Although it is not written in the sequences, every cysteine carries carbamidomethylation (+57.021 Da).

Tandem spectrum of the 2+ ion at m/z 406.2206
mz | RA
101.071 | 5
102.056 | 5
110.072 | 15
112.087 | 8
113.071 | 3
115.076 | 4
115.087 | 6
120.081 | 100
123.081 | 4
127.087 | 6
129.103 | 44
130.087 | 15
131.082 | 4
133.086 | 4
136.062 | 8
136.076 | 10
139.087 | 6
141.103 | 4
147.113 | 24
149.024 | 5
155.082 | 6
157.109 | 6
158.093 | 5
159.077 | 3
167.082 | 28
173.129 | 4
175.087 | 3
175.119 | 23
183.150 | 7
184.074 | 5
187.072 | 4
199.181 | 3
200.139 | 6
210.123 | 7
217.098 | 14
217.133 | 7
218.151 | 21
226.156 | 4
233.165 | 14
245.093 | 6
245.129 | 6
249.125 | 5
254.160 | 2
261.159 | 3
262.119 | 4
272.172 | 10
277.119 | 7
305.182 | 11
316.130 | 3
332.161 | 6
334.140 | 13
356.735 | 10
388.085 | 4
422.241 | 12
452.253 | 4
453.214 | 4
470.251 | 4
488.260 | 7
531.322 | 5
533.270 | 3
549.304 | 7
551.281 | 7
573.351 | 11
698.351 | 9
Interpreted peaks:
imm. E	102.056
imm. F	120.081
y1-H2O	129.103
y1-NH3	130.087
y1	147.113
y2-H2O	200.139
y2	218.151
a2	233.165
b2	261.159
internal FEG-H2O	316.130
internal FEG	334.140
y4	422.241
y5-H2O	533.270
y5	551.281
y6	698.351
Proposed peptide: IFEGFAK (99%)
Chemical formula: C40H58N8O10; Precursor mass error: -1.2 ppm; Intensity explained: 46%; Backbone bonds with an ion: 5 of 6; From protein: NAD binding Rossmann fold oxidoreductase (NCU08882, Q7S754); Order not fixed by the main ion series: G4-F5

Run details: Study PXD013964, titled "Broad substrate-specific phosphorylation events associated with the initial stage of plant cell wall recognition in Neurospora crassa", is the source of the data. Biological source: Neurospora crassa. Enzyme used for proteolysis: trypsin. The experiment used Q Exactive as its mass spectrometer.